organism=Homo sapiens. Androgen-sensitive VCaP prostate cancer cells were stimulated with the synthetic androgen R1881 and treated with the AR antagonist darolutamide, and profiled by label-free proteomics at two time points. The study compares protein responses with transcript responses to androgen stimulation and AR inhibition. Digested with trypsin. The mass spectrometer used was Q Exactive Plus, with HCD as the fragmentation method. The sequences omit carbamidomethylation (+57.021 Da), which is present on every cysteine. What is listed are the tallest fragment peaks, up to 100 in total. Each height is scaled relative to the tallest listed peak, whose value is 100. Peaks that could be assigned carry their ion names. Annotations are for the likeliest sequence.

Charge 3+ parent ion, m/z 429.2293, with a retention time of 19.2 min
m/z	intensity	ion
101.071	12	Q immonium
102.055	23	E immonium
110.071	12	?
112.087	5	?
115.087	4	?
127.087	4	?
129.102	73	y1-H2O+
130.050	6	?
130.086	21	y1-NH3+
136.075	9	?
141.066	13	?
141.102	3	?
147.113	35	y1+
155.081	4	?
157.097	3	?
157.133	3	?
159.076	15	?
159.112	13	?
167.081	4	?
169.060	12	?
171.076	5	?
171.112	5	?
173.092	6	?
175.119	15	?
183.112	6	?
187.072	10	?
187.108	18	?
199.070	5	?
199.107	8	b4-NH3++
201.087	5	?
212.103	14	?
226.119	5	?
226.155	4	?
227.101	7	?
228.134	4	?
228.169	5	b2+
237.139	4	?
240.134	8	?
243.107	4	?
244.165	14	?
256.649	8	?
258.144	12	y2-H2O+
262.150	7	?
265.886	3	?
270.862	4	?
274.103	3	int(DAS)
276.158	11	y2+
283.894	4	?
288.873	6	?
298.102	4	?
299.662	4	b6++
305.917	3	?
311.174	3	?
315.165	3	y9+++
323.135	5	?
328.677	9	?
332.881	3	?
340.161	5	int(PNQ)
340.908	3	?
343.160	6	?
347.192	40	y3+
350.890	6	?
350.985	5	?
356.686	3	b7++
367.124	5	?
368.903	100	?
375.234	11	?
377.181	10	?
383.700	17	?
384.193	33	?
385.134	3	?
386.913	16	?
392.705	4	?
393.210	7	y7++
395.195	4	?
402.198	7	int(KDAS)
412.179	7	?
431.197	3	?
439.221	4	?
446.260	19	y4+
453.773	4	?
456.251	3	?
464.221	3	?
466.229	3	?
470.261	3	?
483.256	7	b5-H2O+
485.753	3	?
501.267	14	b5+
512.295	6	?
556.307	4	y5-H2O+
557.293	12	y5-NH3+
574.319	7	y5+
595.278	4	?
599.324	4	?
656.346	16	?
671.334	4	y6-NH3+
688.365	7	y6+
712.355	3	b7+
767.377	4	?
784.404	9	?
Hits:
1. VKDASPNQVAEK [99%]
PTMs: none
Chemical formula: C54H92N16O20
Precursor error: -1.0 ppm
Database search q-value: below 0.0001
Protein match: ER membrane protein complex subunit 8 (EMC8, O43402)
Species: Homo sapiens
Observed mass: 1284.666 Da
Likely interfering peptide: EGESVQGSHVTR/3 at m/z 429.21, with y1+ 175.119, b2+ 187.072, y3+ 375.234, y4+ 512.295, y5+ 599.324, y6+ 656.346, y7+ 784.404